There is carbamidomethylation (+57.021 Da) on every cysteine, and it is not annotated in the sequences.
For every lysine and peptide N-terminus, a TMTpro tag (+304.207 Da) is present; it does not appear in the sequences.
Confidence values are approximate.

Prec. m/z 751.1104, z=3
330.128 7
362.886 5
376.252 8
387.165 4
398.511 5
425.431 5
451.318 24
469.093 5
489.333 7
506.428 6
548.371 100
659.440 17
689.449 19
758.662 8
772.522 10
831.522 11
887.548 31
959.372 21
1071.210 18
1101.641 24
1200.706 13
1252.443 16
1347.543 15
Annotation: {"451.318": "y1", "548.371": "y2", "831.522": "y5", "376.252": "b1", "489.333": "b2", "659.440": "b4", "772.522": "b5", "887.548": "b6", "1101.641": "b8", "1200.706": "b9", "330.128": "internal DVD"}
Candidate: AIGLLDVDVYGPSVPK
Confidence: confident, 99%
Other candidates: n/a
Precursor error: -1.2 ppm
Matched intensity: 67%
Bonds covered: 10 of 15
Protein's organism: Homo sapiens
Residues the ladder does not order: G3-L4, V7-D8, Y10-G11, P12-V14

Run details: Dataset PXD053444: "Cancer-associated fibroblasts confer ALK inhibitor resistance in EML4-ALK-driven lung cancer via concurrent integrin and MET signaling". The material is from Homo sapiens. Recorded for this sample: run type: fraction series; extract: whole proteome (no phospho-enrichment); tmt channels: vehicle (DMSO) or ALK inhibitor (AL1), monoculture or coculture with fibroblasts, 4 replicates each; fraction: 19. The digesting enzyme was trypsin. The data come from Q Exactive.